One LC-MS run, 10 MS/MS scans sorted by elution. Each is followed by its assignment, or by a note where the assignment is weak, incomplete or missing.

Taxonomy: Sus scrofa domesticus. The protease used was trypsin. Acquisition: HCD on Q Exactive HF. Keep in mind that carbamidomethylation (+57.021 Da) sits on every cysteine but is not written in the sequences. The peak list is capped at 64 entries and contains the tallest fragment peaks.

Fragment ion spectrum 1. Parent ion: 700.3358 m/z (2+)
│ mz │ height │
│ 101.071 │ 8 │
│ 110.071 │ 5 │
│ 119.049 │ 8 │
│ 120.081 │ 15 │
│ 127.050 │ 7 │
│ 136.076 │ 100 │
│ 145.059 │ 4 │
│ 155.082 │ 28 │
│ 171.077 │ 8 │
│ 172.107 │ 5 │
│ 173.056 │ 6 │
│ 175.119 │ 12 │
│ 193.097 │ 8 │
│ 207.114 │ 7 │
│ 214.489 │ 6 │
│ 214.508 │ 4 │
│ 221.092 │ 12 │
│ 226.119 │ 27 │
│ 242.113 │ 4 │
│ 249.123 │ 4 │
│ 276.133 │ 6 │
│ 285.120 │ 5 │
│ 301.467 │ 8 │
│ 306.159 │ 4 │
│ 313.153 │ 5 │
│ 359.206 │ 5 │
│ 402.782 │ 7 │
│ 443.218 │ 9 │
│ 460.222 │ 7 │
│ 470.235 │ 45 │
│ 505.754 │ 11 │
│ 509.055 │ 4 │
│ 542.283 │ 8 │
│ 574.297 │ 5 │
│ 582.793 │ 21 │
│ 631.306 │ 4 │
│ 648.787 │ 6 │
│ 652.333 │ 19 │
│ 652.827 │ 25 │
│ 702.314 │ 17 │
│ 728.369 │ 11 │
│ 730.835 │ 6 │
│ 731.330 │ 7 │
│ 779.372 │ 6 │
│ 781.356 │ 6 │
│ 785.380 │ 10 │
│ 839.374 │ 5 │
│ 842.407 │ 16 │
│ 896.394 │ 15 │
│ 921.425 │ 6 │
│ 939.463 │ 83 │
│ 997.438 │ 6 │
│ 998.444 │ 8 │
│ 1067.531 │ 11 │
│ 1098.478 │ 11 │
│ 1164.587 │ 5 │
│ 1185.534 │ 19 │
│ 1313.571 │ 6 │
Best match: FSPGAPGGPGSQPSR selected as M+1
Estimated probability: 0.90
Assignments:
- immonium Q, 101.07
- immonium F, 120.08
- y1, 175.12
- a2, 207.11
- internal PGA, 226.12
- internal SPG, 242.11
- internal SQP, 313.15
- y3, 359.21
- b5, 460.22
- y10++, 470.24
- y11++, 505.75
- y5, 574.30
- y13++, 582.79
- y6, 631.31
- y7, 728.37
- y8, 785.38
- y9, 842.41
- y10, 939.46
- y12, 1067.53
- y13, 1164.59

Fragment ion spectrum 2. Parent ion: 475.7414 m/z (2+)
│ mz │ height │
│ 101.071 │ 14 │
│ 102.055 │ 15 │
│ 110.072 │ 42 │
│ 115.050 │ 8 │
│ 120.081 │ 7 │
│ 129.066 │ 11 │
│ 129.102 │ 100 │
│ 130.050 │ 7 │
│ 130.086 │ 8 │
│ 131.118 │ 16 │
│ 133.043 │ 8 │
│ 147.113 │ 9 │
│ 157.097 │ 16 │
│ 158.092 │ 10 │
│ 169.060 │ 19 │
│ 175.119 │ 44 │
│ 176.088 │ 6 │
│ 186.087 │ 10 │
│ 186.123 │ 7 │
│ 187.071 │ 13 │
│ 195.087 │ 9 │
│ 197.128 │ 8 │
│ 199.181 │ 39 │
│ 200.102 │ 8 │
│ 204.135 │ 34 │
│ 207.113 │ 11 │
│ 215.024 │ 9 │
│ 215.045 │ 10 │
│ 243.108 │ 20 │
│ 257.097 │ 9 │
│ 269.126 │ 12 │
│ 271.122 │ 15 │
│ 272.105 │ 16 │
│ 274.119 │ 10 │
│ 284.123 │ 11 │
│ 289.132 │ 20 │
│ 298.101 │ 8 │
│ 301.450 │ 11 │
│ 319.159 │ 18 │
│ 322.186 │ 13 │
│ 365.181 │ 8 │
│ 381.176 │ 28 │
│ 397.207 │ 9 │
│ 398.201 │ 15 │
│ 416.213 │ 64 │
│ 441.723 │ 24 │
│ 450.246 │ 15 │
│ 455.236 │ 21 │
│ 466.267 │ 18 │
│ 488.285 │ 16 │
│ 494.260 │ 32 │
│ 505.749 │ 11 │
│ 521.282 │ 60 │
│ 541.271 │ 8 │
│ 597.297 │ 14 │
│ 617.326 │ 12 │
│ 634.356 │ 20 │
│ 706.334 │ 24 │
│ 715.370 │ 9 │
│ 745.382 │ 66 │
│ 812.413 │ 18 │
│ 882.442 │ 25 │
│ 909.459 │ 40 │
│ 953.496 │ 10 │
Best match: EGEIAQFR selected as M+1
Estimated probability: 0.99
Assignments:
- immonium Q, 101.07
- a1, 102.06
- immonium F, 120.08
- y1-NH3, 158.09
- b2-H2O, 169.06
- y1, 175.12
- b2, 187.07
- b3-H2O, 298.10
- y2, 322.19
- y3, 450.25
- y4, 521.28
- y5, 634.36

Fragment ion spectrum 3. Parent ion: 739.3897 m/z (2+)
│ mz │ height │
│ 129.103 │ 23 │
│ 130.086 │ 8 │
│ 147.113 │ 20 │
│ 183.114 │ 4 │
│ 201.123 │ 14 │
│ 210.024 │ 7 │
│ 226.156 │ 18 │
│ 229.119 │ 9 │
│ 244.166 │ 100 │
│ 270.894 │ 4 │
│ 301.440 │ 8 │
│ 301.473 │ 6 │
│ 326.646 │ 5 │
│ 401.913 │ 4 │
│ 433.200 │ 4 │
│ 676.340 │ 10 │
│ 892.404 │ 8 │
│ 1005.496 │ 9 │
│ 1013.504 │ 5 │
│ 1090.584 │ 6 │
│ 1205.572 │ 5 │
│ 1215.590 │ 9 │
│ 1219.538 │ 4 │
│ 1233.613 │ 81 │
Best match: EVITDRYQLDPK selected as M+1
Estimated probability: 0.90
Assignments:
- y1-H2O, 129.10
- y1-NH3, 130.09
- y1, 147.11
- a2, 201.12
- y2-H2O, 226.16
- b2, 229.12
- y2, 244.17
- b8, 1005.50
- b10-H2O, 1215.59
- b10, 1233.61

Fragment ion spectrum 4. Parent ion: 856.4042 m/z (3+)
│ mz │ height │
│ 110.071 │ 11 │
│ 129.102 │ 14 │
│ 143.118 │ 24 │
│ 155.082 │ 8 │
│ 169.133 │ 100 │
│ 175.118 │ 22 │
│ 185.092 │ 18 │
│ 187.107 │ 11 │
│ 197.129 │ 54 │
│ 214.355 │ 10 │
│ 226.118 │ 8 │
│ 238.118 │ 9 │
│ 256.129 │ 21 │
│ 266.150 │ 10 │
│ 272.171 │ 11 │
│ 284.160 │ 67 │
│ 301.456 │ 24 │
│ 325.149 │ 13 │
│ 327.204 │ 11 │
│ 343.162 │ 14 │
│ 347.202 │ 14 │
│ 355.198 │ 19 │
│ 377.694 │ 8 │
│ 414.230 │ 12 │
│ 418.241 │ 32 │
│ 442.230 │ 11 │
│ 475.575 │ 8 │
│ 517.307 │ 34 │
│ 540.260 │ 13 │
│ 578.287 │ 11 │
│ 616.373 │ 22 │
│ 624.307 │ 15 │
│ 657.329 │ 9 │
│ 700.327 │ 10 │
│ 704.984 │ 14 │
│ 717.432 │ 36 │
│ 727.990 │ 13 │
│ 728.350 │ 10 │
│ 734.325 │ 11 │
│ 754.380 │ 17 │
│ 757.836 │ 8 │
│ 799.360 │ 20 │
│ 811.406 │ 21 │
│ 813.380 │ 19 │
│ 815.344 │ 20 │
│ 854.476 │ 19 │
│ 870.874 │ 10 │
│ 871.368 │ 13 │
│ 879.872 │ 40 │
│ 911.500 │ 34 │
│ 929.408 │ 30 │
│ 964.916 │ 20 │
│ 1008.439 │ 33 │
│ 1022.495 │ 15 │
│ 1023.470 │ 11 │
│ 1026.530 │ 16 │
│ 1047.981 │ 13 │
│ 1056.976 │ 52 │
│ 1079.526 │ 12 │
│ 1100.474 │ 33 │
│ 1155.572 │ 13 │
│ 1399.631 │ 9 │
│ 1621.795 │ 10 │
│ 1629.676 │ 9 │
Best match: AVPVSPSAVEDDEDEDGHTVVATAR selected as M+1
Estimated probability: 0.99
Assignments:
- immonium H, 110.07
- a2, 143.12
- internal VP-CO, 169.13
- y1, 175.12
- internal SP, 185.09
- internal VS, 187.11
- internal VP, 197.13
- internal PSA-H2O, 238.12
- internal PSA, 256.13
- internal PVS-H2O, 266.15
- internal PVS, 284.16
- internal SPSA, 343.16
- y3, 347.20
- internal PSAV, 355.20
- y4, 418.24
- y5, 517.31
- y11++, 578.29
- y6, 616.37
- y13++, 700.33
- y7, 717.43
- y14++, 757.84
- y23+++, 799.36
- y15++, 815.34
- y8, 854.48
- y16-H2O++, 870.87
- y16-NH3++, 871.37
- y16++, 879.87
- y9, 911.50
- y17++, 929.41
- y18++, 964.92
- y19++, 1008.44
- y10, 1026.53
- y20-H2O++, 1047.98
- y20++, 1056.98
- y21++, 1100.47
- y11, 1155.57
- y13, 1399.63
- y15, 1629.68

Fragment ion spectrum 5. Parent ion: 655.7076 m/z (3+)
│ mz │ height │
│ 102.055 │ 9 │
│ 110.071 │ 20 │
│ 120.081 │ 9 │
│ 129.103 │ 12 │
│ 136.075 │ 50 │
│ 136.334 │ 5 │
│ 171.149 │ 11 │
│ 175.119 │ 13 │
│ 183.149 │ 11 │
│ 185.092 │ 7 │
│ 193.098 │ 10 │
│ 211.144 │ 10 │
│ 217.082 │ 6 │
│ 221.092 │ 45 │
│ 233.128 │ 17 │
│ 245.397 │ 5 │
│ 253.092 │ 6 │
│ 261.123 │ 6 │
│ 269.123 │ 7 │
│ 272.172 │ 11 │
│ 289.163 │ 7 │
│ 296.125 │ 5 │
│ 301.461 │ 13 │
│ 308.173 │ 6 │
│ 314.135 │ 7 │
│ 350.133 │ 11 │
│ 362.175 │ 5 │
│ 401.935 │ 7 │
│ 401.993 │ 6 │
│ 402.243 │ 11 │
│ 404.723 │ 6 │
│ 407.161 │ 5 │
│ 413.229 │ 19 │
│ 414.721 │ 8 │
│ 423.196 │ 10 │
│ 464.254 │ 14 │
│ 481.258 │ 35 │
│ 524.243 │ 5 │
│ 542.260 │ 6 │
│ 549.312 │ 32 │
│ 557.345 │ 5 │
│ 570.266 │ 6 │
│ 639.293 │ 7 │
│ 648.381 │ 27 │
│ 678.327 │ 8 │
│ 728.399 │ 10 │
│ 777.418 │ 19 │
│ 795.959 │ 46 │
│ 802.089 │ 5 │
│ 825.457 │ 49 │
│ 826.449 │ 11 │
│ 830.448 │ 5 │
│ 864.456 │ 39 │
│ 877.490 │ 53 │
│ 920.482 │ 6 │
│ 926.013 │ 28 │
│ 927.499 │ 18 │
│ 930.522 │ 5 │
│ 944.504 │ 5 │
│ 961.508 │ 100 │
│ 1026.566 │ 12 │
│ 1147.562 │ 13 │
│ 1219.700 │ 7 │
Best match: IPYGGTRPVVVPGNATIPR selected as M+1
Estimated probability: 0.99
Assignments:
- immonium Y, 136.08
- y1, 175.12
- a2, 183.15
- b2, 211.14
- internal PGN, 269.12
- y2, 272.17
- y8-NH3++, 404.72
- y8++, 413.23
- y5, 557.35
- y7, 728.40
- y16++, 795.96
- y8, 825.46
- y17++, 877.49
- y18++, 926.01

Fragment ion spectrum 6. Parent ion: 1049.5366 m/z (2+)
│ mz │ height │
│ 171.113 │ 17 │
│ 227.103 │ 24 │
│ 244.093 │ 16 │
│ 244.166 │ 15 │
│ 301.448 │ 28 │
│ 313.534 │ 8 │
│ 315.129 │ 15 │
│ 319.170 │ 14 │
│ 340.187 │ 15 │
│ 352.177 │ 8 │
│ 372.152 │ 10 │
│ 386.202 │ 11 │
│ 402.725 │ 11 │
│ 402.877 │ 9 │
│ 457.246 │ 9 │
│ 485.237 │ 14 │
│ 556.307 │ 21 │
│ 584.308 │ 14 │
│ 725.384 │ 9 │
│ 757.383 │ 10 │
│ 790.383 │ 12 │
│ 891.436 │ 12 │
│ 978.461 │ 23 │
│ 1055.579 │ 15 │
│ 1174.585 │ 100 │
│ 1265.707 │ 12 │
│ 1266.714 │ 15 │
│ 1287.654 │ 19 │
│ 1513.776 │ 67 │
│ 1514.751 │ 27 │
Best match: GIVN[Deamidated]GAAPELPVSTSGPMVGSR selected as M+1
Estimated probability: 0.90
Assignments:
- b2, 171.11
- internal PE, 227.10
- internal N[Deamidated]GA, 244.09
- internal N[Deamidated]GAA, 315.13
- y3, 319.17
- internal PEL, 340.19
- a7, 556.31
- b7, 584.31
- y15++, 757.38
- y8, 790.38
- y9, 891.44
- y10, 978.46
- y12, 1174.59
- y13, 1287.65
- y15, 1513.78

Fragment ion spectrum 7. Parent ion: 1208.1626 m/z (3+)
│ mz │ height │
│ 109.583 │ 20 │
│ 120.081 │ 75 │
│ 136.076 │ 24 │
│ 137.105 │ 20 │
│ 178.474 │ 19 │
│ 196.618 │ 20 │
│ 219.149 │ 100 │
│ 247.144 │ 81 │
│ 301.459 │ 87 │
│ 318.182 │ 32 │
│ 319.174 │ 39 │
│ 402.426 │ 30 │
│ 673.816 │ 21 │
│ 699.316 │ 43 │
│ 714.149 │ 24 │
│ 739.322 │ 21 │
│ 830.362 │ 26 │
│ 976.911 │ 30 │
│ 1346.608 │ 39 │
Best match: FVAYDDDDEEEDGPAGPASYMGSTGTLMGAHDGSR selected as M+2
Estimated probability: 0.60
Assignments:
- immonium F, 120.08
- immonium Y, 136.08
- a2, 219.15
- b2, 247.14
- b3, 318.18
- y3, 319.17
- y14++, 673.82
- y7, 699.32
- y15++, 739.32
- y8, 830.36
- y14, 1346.61

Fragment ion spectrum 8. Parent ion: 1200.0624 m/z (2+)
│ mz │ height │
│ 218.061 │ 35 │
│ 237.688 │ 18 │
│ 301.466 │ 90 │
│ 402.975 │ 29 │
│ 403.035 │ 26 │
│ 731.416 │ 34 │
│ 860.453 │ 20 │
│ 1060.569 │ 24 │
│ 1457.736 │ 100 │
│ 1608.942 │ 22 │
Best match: GFVGCEYQPQGDTVEGLSWLR selected as M+1
Estimated probability: 0.60
Assignments:
- internal GC, 218.06
- y6, 731.42
- y7, 860.45
- y9, 1060.57
- y13, 1457.74

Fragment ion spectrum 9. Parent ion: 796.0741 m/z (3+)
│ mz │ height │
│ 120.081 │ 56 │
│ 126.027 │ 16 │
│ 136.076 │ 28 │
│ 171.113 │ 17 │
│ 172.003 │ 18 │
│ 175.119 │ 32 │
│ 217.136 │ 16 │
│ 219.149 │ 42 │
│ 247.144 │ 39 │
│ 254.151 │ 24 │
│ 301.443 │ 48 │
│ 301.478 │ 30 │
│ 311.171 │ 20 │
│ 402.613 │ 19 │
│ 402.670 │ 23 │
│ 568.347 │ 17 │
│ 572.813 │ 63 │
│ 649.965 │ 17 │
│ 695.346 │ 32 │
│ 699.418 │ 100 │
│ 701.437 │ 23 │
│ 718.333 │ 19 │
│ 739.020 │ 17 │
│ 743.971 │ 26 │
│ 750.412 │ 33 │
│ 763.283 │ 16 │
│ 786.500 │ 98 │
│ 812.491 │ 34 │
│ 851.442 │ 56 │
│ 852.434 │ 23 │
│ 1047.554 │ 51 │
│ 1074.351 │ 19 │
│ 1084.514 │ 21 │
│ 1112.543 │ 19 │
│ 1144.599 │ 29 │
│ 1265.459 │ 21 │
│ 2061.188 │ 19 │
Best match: VFYSITGQGADTPPVGVFMIER selected as M+2
Estimated probability: 0.90
Assignments:
- immonium F, 120.08
- immonium Y, 136.08
- y1, 175.12
- a2, 219.15
- b2, 247.14
- internal PVG, 254.15
- y10++, 572.81
- y5, 695.35
- y7, 851.44
- y9, 1047.55
- y10, 1144.60

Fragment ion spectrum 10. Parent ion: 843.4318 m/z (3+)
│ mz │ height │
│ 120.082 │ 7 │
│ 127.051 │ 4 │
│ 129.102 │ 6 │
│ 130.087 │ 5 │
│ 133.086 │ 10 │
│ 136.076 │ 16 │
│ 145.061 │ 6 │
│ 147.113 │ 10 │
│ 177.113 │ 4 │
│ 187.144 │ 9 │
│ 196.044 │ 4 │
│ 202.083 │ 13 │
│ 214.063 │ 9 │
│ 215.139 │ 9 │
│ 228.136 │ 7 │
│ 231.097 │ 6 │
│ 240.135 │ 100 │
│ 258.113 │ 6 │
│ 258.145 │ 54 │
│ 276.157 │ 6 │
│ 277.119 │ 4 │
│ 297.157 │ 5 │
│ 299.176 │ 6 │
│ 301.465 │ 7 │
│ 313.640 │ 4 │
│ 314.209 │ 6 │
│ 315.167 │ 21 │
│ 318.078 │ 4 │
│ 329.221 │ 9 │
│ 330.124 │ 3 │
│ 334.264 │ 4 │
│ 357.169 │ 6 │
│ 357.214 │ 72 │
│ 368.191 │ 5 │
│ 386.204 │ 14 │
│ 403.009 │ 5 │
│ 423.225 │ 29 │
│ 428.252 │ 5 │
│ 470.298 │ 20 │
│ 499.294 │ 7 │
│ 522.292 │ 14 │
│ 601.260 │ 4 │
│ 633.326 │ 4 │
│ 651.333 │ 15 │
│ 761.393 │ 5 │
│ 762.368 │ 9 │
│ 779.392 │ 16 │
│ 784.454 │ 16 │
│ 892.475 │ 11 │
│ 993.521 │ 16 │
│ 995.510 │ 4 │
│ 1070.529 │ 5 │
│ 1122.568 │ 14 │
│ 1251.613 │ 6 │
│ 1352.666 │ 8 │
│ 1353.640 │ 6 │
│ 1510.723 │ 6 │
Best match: [Carbamyl]-TLVLSNLAYSATEETLQEVFEK
Estimated probability: 0.90
Assignments:
- immonium F, 120.08
- y1-H2O, 129.10
- y1-NH3, 130.09
- immonium Y, 136.08
- b1, 145.06
- y1, 147.11
- internal TL-CO, 187.14
- internal SN, 202.08
- internal TL, 215.14
- internal NL, 228.14
- internal TE, 231.10
- b2-H2O, 240.14
- b2, 258.15
- y2, 276.16
- internal FE, 277.12
- internal LSN-H2O, 297.16
- internal LSN, 315.17
- a3, 329.22
- b3, 357.21
- internal SNLA, 386.20
- y3, 423.23
- internal LSNL, 428.25
- b4, 470.30
- y4, 522.29
- y5-H2O, 633.33
- y5, 651.33
- y6-H2O, 761.39
- y6-NH3, 762.37
- y6, 779.39
- b7, 784.45
- y7, 892.48
- y8, 993.52
- y9, 1122.57
- y10, 1251.61
- y11, 1352.67
- y13, 1510.72